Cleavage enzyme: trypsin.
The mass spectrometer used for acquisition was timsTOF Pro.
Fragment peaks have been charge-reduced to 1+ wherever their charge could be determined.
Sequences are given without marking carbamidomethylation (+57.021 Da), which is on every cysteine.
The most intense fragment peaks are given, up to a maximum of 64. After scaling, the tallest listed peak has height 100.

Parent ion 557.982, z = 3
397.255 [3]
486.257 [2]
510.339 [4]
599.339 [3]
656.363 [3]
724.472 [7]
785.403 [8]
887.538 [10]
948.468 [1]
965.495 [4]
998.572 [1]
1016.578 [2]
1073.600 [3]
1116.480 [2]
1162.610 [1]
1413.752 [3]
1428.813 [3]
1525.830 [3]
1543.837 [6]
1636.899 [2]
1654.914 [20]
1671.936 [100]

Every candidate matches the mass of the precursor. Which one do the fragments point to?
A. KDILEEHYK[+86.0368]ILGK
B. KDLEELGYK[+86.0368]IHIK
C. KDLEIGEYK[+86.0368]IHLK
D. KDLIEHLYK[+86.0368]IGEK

Option C. The b and y ion matches total 5 for A, 11 for B, 15 for C and 5 for D.

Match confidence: fairly high
Labelled peaks:
397.255 y3
486.257 b4
510.339 y4
599.339 b5
656.363 b6
724.472 y5
785.403 b7
887.538 y6
948.468 b8
998.572 y7-H2O
1016.578 y7
1073.600 y8
1162.610 b9
1428.813 y11
1525.830 b12
1543.837 y12
1671.936 prec